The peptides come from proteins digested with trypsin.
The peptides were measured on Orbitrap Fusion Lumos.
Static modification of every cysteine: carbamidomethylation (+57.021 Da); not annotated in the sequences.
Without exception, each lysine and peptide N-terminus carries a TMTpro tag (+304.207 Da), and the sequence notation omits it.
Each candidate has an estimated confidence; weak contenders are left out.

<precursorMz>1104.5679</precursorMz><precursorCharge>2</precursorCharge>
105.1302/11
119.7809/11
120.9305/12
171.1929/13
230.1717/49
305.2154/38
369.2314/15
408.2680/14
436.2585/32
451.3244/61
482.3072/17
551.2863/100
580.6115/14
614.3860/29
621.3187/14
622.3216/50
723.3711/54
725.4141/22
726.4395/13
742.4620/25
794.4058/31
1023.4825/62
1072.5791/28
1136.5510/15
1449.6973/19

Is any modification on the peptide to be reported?
Nope.

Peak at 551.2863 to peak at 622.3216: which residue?
Taking the difference yields 71.0353, in agreement with alanine (A), residue mass 71.0371.

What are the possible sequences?
MDATANDITNDQYK (high)

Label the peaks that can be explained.
| m/z | ion |
|---|---|
| 305.2154 | whole tag |
| 408.2680 | a1+ |
| 436.2585 | b1+ |
| 451.3244 | y1+ |
| 551.2863 | b2+ |
| 614.3860 | y2+ |
| 622.3216 | b3+ |
| 723.3711 | b4+ |
| 725.4141 | y3-NH3+ |
| 794.4058 | b5+ |
| 1023.4825 | b7+ |
| 1072.5791 | y6+ |
| 1136.5510 | b8+ |